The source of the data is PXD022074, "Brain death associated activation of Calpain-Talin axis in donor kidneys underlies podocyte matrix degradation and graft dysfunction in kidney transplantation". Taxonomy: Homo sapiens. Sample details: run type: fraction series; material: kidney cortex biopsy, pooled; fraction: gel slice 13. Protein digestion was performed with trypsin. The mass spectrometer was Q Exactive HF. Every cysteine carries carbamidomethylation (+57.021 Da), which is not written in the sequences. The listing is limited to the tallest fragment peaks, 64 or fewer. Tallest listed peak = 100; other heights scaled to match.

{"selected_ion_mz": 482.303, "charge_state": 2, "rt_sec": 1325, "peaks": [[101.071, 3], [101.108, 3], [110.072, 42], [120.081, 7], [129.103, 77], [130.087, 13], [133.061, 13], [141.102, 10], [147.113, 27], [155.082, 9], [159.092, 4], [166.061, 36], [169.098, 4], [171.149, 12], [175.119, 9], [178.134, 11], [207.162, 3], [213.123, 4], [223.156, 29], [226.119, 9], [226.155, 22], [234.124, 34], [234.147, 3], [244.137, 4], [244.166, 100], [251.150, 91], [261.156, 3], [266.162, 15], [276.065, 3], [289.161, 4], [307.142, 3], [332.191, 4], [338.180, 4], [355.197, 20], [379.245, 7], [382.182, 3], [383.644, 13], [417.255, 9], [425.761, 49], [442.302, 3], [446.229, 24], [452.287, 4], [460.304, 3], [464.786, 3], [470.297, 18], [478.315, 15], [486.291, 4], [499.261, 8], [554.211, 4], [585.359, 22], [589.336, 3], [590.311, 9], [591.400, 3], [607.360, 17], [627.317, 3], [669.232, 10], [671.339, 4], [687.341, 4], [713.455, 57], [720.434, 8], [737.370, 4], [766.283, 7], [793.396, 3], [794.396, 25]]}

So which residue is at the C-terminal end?
Lysine, symbol K.

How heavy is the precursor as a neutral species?
Result 962.591 Da; calc: (m/z − 1.00728) × 2.

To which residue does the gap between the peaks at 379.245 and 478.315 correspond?
The peaks are 99.070 apart, matching valine (V) with residue mass 99.068.

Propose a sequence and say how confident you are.
LHKVIEPK
Confidence in the match: near certain

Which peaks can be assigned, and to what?
147.11 → y1
244.17 → y2
486.29 → y4
585.36 → y5
713.46 → y6
425.76 → y7++
251.15 → b2
379.25 → b3
478.32 → b4
591.40 → b5
720.43 → b6
129.10 → y1-H2O
130.09 → y1-NH3
226.16 → y2-H2O
355.20 → y3-H2O
460.30 → b4-H2O
223.16 → a2
266.16 → internal HK
470.30 → internal KVIE
101.11 → immonium K
110.07 → immonium H

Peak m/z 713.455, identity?
The peak at m/z 713.455 is the ion y6, which here means the last 6 residues (KVIEPK), charge 1+.

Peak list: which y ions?
y1, y2, y4, y5, y6 and y7.